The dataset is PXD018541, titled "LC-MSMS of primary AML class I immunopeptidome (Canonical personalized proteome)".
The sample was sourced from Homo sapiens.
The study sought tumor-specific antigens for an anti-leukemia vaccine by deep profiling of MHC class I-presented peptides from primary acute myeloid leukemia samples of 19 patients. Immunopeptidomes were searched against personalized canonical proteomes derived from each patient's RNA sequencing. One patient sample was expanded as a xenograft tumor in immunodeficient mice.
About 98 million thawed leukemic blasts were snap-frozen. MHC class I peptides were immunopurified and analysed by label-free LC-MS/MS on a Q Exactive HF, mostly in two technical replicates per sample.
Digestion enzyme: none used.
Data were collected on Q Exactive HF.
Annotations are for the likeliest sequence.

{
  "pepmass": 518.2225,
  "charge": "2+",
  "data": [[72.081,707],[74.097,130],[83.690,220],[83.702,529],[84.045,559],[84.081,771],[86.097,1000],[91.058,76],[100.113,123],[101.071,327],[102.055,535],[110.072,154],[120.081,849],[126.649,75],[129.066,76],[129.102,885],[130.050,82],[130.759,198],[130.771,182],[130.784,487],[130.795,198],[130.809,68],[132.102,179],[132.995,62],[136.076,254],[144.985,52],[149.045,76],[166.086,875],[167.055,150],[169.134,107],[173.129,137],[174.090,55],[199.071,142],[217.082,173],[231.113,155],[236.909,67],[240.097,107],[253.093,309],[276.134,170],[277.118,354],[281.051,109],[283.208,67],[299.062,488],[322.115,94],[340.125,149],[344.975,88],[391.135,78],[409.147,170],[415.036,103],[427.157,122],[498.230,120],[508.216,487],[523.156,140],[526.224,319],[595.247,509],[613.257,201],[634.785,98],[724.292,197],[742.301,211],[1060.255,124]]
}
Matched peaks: y(1) +F = 166.086 | b(2) +DH = 253.093 | b(3) +S = 340.125 | b(4) +S = 427.157 | b(5) +V = 526.224 | b(6) +S = 613.257 | b(7) +E = 742.301 | y(2)-H2O = 276.134 | y(2)-NH3 = 277.118 | b(3)-H2O = 322.115 | b(4)-H2O = 409.147 | b(5)-H2O = 508.216 | b(6)-H2O = 595.247 | b(7)-H2O = 724.292 | a(5) = 498.230 | Imm-V = 72.081 | Imm-E-H2O = 84.045 | Imm-Q = 101.071 | Imm-E = 102.055 | Imm-H = 110.072 | Imm-F = 120.081
Call: DHSSVSEQF - very high, 99%
Precursor mass error: -0.1 ppm
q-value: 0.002
Source protein: Homeobox protein Hox-A5 (HOXA5, P20719)
Residues: 26-34
Taxon: Homo sapiens